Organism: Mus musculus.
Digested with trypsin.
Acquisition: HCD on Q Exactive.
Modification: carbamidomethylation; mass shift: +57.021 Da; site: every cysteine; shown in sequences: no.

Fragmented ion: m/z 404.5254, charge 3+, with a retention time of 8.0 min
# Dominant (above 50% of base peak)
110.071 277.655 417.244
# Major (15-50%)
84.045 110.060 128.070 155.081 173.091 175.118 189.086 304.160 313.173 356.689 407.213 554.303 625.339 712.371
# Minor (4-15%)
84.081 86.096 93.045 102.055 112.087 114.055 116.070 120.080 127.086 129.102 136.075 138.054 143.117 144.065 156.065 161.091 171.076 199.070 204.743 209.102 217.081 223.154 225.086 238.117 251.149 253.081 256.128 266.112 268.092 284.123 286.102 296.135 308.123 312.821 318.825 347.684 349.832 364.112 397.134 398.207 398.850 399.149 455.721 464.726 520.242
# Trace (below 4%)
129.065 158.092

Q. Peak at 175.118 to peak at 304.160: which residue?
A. A residue mass of 129.043, that of glutamate (E), matches the observed gap of 129.042.

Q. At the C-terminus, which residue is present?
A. Arginine (R).

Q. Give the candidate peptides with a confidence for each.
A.
1) (+26)-EQDTSAHLER (probable, 90%)

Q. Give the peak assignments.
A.
110.071	Imm-H
417.244	y3
277.655	y4^2
175.118	y1
554.303	y4
84.045	Imm-E-18
356.689	y6^2
625.339	y5
304.160	y2
712.371	y6
407.213	y7^2
128.070	a1
313.173	y5^2
189.086	TS internal
464.726	y8^2
284.123	b2
520.242	y9-17^2
86.096	Imm-L/I
102.055	Imm-E
256.128	a2
199.070	DT-18 internal
171.076	TS-18 internal
209.102	AH internal
398.850	parent-17^3
399.149	b3
251.149	HL internal
217.081	DT internal
398.207	y7-18^2
455.721	y8-18^2
223.154	HL-28 internal
347.684	y6-18^2
266.112	b2-18
112.087	Imm-R-17
296.135	SAH internal
156.065	b1
161.091	TS-28 internal
158.092	y1-17

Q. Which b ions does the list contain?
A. b1, b2 and b3.

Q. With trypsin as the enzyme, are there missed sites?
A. It has none.

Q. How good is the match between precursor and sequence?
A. Against the calculated m/z of 404.5266, the error is -2.8 ppm.

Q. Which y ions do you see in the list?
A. y1, y2, y3, y4, y5, y6, y7 and y8.